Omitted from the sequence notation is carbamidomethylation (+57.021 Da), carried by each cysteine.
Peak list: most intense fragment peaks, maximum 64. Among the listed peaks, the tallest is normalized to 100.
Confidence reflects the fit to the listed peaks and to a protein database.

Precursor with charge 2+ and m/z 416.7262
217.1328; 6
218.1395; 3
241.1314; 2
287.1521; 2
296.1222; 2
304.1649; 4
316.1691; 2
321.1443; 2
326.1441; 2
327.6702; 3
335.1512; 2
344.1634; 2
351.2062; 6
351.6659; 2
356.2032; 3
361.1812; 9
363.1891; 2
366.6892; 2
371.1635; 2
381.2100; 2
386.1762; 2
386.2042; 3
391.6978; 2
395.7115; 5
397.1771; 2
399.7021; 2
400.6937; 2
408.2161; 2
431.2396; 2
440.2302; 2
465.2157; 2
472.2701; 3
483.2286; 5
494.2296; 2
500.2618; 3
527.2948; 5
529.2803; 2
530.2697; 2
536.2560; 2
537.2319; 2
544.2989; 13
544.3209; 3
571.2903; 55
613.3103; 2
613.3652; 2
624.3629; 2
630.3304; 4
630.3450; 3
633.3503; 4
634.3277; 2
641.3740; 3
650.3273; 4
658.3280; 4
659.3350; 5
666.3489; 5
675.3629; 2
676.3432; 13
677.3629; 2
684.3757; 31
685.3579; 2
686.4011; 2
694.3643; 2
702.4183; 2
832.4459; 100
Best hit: MLARGER [probable]
Monoisotopic mass: 831.4385 Da | Bond coverage: 5 of 6 | Protein: ATP synthase subunit alpha (atpA, B8H5I2) | Location: 418-424
Fragment ions: 217.13 [a2] | 304.16 [y2] | 316.17 [b3] | 351.21 [y6^2+] | 361.18 [y3] | 408.22 [prec-NH3^2+] | 472.27 [b4] | 500.26 [y4-NH3] | 571.29 [y5-NH3] | 658.33 [b6] | 684.38 [y6-NH3] | 832.45 [prec]

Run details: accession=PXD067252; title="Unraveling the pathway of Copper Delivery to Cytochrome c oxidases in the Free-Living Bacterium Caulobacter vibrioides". Sample species: Caulobacter vibrioides NA1000. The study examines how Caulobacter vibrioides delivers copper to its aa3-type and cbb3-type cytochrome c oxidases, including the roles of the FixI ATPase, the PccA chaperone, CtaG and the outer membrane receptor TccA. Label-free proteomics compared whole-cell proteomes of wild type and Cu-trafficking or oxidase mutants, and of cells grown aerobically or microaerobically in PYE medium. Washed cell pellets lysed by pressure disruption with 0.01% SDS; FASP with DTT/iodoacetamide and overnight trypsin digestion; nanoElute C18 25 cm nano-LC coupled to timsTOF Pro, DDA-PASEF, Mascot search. The sample: strain: NA1000; material: whole cells. The digest was prepared with trypsin. The instrument was timsTOF Pro.